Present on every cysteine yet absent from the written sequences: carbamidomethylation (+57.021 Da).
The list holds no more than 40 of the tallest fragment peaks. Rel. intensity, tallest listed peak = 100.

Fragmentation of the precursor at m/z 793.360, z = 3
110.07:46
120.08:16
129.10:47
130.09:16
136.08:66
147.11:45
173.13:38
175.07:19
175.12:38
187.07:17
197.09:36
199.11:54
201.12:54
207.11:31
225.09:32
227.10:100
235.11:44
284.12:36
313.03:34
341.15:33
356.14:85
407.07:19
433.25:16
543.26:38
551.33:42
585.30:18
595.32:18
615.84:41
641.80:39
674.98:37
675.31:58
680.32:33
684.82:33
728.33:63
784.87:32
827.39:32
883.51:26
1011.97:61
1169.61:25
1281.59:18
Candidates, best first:
#1 PEEPDQNLSSPEEVFHSGHSR (99%)
Modifications: none | Chemical formula: C100H148N30O38 | Share of listed intensity explained: 58% | Cleavages seen: 10 of 20 | Source protein: Early estrogen-induced gene 1 protein (EEIG1, Q5T9C2) | Residues: 208-228
Ions assigned: 110.07 H immonium, 120.08 F immonium, 173.13 LS-CO internal, 175.07 SS internal, 175.12 y1, 199.11 a2, 201.12 LS internal, 227.10 b2, 341.15 PDQ internal, 356.14 b3, 543.26 y5, 674.98 y18+++, 675.31 y18+++ iso1, 680.32 y6, 684.82 y12++, 728.33 y13++, 784.87 y14++, 827.39 y7, 1011.97 y18++, 1281.59 y11

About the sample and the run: This one is from Homo sapiens. MS2 fragmentation method: HCD.